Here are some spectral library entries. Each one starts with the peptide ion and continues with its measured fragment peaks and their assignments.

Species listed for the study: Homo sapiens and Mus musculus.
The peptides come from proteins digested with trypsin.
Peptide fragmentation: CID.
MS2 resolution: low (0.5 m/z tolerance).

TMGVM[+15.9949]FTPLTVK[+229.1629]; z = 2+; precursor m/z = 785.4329
```text
[295.1, 9]
[361.3, 11]
[376.3, 86] (y1)
[389.2, 9] (b4)
[475.4, 52] (y2)
[518.3, 12] (b5-18 or y7^2+)
[524.2, 9]
[536.2, 11] (b5)
[552.3, 18]
[576.4, 68] (y3)
[582.4, 19]
[591.3, 19] (y8^2+)
[601.1, 7]
[610.5, 6]
[619.2, 12]
[619.9, 7]
[637.5, 12]
[641.0, 7] (y9^2+)
[647.5, 14]
[655.2, 11]
[660.3, 16]
[665.3, 40] (b6-18)
[669.3, 15] (y10^2+)
[673.3, 8]
[683.5, 26]
[689.5, 11] (y4)
[702.3, 8]
[707.0, 7]
[707.7, 7]
[720.3, 14]
[731.2, 10]
[742.5, 10]
[744.1, 9]
[745.1, 16]
[746.5, 10]
[748.3, 63]
[749.3, 14]
[753.4, 32]
[754.0, 8]
[756.3, 9]
[758.6, 6]
[760.9, 9]
[763.5, 11]
[764.5, 11]
[766.2, 66] (b7-18)
[767.5, 18]
[768.5, 15]
[770.4, 6]
[773.5, 7]
[774.7, 8]
[776.4, 44] (precursor-18^2+)
[794.3, 8]
[883.3, 8]
[887.5, 100] (y6)
[888.5, 8] (y6 M+1)
[985.0, 7]
[994.6, 8] (b9)
[1034.6, 68] (y7)
[1077.4, 8] (b10-18)
[1095.5, 11] (b10)
[1176.5, 15] (b11-18)
[1181.7, 45] (y8)
[1182.6, 17] (y8 M+1)
[1194.6, 29] (b11)
```
How sure: high

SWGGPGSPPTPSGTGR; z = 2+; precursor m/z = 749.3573
```text
[338.3, 2]
[356.1, 3]
[388.1, 2]
[390.2, 2] (y4)
[395.6, 2]
[435.4, 2] (y9^2+)
[438.9, 3]
[475.5, 5]
[524.3, 5] (b6-18)
[545.1, 2]
[546.5, 2]
[548.3, 2]
[555.8, 10] (y12^2+)
[556.9, 2]
[574.4, 18] (y6)
[575.7, 4]
[576.8, 2]
[584.3, 4] (y13^2+)
[587.5, 2]
[593.2, 16]
[594.4, 5]
[597.4, 3]
[601.3, 1]
[608.7, 1]
[609.7, 2]
[611.3, 23] (b7-18)
[612.9, 14] (y14^2+)
[629.1, 23] (b7)
[640.4, 2]
[672.4, 2]
[676.0, 2]
[699.5, 2]
[700.5, 2]
[701.4, 2]
[706.1, 2]
[708.6, 2]
[716.4, 2]
[717.5, 1]
[725.1, 3]
[727.2, 4]
[731.4, 10]
[733.9, 2]
[738.5, 3]
[740.2, 7]
[740.9, 7]
[772.3, 3] (y8)
[788.2, 2]
[848.0, 2]
[856.8, 3]
[868.8, 3]
[869.5, 100] (y9)
[870.4, 9] (y9 M+1)
[874.1, 3]
[906.4, 7] (b10-18)
[924.2, 6]
[925.0, 5]
[956.5, 4] (y10)
[1042.7, 2]
[1092.4, 2]
[1110.7, 3] (y12)
[1224.7, 5] (y14)
[1266.5, 2] (b14)
[1323.4, 2]
[1324.6, 1]
```
How sure: high

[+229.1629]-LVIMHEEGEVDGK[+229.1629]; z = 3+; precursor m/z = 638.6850
```text
[376.2, 7] (y1)
[412.2, 22] (b5^2+)
[412.8, 6]
[426.6, 6]
[433.3, 66] (y2)
[442.6, 7]
[467.8, 10] (b6-18^2+)
[476.8, 47] (b6^2+)
[477.5, 11]
[511.5, 4]
[514.3, 5]
[527.3, 6] (a3)
[532.1, 6]
[541.6, 100] (b7^2+)
[548.3, 77] (y3)
[549.4, 12] (y3 M+1)
[555.1, 8]
[558.0, 14]
[558.9, 13]
[563.0, 4]
[567.4, 12]
[569.7, 39] (b8^2+)
[570.3, 24]
[592.6, 5]
[600.5, 4]
[607.1, 6]
[615.0, 11] (y9^2+)
[616.1, 4]
[618.7, 5]
[620.8, 15]
[623.5, 9]
[624.9, 12]
[625.6, 20]
[632.7, 38] (precursor-18^3+)
[647.4, 26] (y4)
[665.9, 5]
[669.8, 5]
[675.2, 5]
[683.8, 36] (b10^2+)
[684.5, 43]
[685.5, 4]
[686.3, 20] (b4)
[687.4, 12] (b4 M+1)
[713.5, 8]
[741.6, 68] (b11^2+)
[747.7, 5]
[764.1, 6]
[768.7, 9]
[770.5, 6]
[776.5, 5] (y5)
[823.6, 11] (b5)
[824.5, 13]
[833.3, 22] (y6)
[838.7, 5]
[840.9, 5]
[842.0, 5]
[865.4, 4]
[871.9, 4]
[881.1, 8]
[952.6, 8] (b6)
[953.6, 4] (b6 M+1)
[962.4, 11] (y7)
[1042.8, 5]
[1073.5, 5]
```
How sure: high